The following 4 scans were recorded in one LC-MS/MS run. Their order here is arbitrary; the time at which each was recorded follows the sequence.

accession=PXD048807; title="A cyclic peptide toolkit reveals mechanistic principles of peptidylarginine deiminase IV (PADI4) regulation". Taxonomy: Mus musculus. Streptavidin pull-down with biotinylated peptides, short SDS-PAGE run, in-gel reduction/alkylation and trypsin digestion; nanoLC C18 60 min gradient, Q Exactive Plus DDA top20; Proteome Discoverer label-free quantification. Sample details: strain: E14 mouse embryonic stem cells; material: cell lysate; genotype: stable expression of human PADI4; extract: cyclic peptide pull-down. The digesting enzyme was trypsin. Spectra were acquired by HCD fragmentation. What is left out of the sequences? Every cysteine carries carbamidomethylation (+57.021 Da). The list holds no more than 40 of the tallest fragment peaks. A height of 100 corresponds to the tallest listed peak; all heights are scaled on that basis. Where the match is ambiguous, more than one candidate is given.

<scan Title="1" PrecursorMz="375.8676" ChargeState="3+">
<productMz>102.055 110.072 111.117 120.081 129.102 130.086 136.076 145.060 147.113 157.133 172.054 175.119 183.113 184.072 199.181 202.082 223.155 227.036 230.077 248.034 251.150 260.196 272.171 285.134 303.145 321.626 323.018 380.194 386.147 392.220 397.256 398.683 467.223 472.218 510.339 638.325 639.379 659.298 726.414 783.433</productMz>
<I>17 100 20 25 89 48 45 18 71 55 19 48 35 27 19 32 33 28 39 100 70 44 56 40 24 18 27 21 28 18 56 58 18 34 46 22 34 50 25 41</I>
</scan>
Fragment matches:
102.055: immonium E
110.072: immonium H
129.102: y1-H2O
130.086: y1-NH3
147.113: y1
260.196: y2
380.194: int(EIH)
392.220: y7^2
397.256: y3
467.223: int(SEIH)
510.339: y4
639.379: y5
726.414: y6
783.433: y7
Assignment: INDGSEIHIK [99%]
tR = 35.3 min

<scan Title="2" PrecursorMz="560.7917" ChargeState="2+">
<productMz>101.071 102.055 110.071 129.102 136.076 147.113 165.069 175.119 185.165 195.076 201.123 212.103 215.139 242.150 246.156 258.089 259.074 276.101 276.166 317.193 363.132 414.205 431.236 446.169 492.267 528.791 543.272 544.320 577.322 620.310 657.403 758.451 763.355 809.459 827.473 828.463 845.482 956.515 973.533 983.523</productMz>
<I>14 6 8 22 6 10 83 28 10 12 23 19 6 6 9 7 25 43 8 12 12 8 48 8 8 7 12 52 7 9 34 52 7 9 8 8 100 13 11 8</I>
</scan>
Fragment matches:
101.071: immonium Q
175.119: y1
212.103: b2-CH4SO
215.139: int(TL)
246.156: y2
258.089: b2-H2O
259.074: b2-NH3
276.101: b2
317.193: y3
363.132: b3
414.205: y4-NH3
431.236: y4
446.169: b4-H2O
528.791: precursor-CH4SO^2
544.320: y5
657.403: y6
758.451: y7
827.473: y8-H2O
828.463: y8-NH3
845.482: y8
956.515: y9-NH3
973.533: y9
Assignment: M(ox)QSTLINAAR [99%]
tR = 36.9 min

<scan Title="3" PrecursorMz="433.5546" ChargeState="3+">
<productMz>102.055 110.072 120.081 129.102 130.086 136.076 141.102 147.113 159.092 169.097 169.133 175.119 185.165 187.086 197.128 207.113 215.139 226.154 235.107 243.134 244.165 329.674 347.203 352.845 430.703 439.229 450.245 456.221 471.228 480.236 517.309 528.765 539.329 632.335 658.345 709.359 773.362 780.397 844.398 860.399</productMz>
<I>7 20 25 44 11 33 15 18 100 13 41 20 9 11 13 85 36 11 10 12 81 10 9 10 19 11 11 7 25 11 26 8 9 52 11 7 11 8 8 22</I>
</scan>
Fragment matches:
102.055: immonium E
110.072: immonium H
120.081: immonium F
175.119: y1
215.139: a2
243.134: b2
329.674: y5^2
352.845: y9^3
430.703: y7^2
450.245: y3
471.228: y8-H2O^2
480.236: y8^2
528.765: y9^2
658.345: y5
773.362: y6
860.399: y7
Assignment: LEPVSDAHFQR [99%]
tR = 39.2 min

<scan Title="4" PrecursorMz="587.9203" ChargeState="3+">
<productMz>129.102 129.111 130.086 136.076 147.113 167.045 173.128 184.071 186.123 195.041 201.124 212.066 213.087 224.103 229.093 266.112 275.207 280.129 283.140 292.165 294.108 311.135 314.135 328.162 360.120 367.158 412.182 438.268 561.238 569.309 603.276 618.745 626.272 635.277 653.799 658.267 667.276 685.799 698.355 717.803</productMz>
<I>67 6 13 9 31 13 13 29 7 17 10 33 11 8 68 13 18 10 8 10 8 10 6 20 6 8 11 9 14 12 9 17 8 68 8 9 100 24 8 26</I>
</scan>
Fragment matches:
129.102: y1-H2O
130.086: y1-NH3
136.076: immonium Y
147.113: y1
173.128: int(VT-CO)
201.124: int(VT)
212.066: b2-NH3
213.087: int(PD)
229.093: b2
275.207: y2
292.165: int(YK)
311.135: b3-NH3
314.135: int(TPD)
328.162: b3
360.120: int(PDM(ox))
412.182: b4-NH3
438.268: y3
561.238: y8^2
569.309: y4
618.745: y9^2
635.277: y10-CH4SO^2
658.267: y10-H2O^2
667.276: y10^2
685.799: y11-CH4SO^2
698.355: y5
717.803: y11^2
Assignment: NNVTPDM(ox)M(ox)EEMYKK [99%]
tR = 33.2 min